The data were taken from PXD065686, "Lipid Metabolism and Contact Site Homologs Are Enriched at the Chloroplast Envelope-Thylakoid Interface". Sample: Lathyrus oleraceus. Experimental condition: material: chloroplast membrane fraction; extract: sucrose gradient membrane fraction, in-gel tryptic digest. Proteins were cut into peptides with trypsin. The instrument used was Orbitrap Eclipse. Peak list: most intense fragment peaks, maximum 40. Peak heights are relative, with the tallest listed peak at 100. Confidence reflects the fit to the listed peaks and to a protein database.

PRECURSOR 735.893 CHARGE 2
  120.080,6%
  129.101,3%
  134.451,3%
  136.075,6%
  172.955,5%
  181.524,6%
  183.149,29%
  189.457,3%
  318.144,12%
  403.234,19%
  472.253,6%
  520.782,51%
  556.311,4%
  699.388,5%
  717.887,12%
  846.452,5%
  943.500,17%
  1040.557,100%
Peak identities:
- y5, 699.388
- y6 +F, 846.452
- y7 +P, 943.500
- y7++, 472.253
- y8 +P, 1040.557
- y8++, 520.782
- b3 +YGP, 318.144
- internal-PPFLT, 556.311
- immonium F, 120.080
- immonium Y, 136.075
Proposed sequence: YGPIPPFLTYFR
ID confidence: fairly confident, 90%
Runners-up: none
Monoisotopic mass: 1469.7707 Da
Cleavages seen: 5 of 11
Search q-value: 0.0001